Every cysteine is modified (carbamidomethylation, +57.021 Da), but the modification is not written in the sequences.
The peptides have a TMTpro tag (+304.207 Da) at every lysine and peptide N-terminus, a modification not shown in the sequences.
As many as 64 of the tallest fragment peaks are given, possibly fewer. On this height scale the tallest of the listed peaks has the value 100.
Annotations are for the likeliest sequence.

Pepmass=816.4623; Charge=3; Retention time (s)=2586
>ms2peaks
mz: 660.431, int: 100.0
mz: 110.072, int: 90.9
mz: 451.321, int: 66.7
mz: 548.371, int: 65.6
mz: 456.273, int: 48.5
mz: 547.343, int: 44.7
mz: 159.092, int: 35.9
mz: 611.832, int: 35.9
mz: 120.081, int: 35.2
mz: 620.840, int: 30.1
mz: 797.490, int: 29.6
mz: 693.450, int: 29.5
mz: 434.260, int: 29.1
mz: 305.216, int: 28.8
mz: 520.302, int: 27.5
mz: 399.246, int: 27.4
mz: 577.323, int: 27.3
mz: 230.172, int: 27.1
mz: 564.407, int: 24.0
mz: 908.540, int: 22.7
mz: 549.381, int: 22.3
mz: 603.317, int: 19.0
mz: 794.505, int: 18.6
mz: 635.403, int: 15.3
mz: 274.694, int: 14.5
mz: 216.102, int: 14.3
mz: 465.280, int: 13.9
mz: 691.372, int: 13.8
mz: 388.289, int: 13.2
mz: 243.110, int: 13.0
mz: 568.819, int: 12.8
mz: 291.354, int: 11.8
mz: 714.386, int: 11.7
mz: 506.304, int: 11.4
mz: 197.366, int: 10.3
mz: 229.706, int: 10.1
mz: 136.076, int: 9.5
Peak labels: y1 = 451.321, y2 = 564.407, y3 = 693.450, y4 = 794.505, y5 = 908.540, b1 = 434.260, b2 = 547.343, b3 = 660.431, b4 = 797.490, b4++ = 399.246, b5++ = 456.273, b6++ = 520.302, b7++ = 577.323, b8++ = 620.840, b8-H2O++ = 611.832, internal NT = 216.102, internal NQ = 243.110, imm H = 110.072, imm W = 159.092, tag ion = 305.216
Peptide call: ELLHNQNSWLNTELK
Confidence: 99%
Modified residues: only the fixed ones | Chemical formula: C97[13C]14H177N25[15N]4O32 | Calculated mass: 2446.3466 Da | Precursor error: +7.6 ppm | Matched intensity: 70% | From protein: Nucleoprotein TPR (Tpr, F6ZDS4)

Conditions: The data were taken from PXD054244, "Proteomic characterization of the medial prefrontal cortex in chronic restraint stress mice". Species: Mus musculus. Sample conditions: material: medial prefrontal cortex. Digestion enzyme: trypsin. Instrument used: Orbitrap Fusion Lumos.